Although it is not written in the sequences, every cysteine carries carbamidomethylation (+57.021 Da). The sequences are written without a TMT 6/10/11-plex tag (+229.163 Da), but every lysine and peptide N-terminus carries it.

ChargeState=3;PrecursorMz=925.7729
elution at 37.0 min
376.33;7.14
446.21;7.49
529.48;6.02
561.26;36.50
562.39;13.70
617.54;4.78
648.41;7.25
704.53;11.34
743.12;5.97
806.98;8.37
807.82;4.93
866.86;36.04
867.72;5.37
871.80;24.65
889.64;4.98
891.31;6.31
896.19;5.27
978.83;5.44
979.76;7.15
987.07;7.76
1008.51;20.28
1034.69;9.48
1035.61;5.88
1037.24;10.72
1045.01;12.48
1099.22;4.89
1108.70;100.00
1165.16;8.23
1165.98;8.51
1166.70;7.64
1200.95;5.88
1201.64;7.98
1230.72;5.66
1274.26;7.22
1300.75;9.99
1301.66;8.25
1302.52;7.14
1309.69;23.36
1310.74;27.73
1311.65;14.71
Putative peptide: SEDSIGPEAGCEEEGSSVSGLAK, carrying a sodium ion in place of a proton (+21.982 Da) at an undetermined site
Probability: 0.40
Could also be: something else - 0.60
Measured neutral mass: 2774.297 Da
Assigned peaks: [(376.33, "y1"), (617.54, "y4"), (704.53, "y5"), (1034.69, "y9"), (866.86, "y15++"), (979.76, "y17++"), (1165.98, "y21++"), (561.26, "b3"), (648.41, "b4"), (806.98, "b13++"), (871.80, "b14++"), (987.07, "b17++"), (1108.70, "b20++"), (1165.16, "b21++"), (1099.22, "y20-H2O++"), (562.39, "b3 isotope"), (1035.61, "y9 isotope")]

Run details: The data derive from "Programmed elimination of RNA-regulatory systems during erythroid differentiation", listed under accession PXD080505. The study covers Homo sapiens and Mus musculus. Sample conditions: material: sorted blood reticulocytes; method: TMT multiplexed, SPS-MS3 with FAIMS; fraction: BPRP fraction 04. Protease: trypsin. Ion dissociation was performed by CID. Fragment tolerance: 0.5 m/z.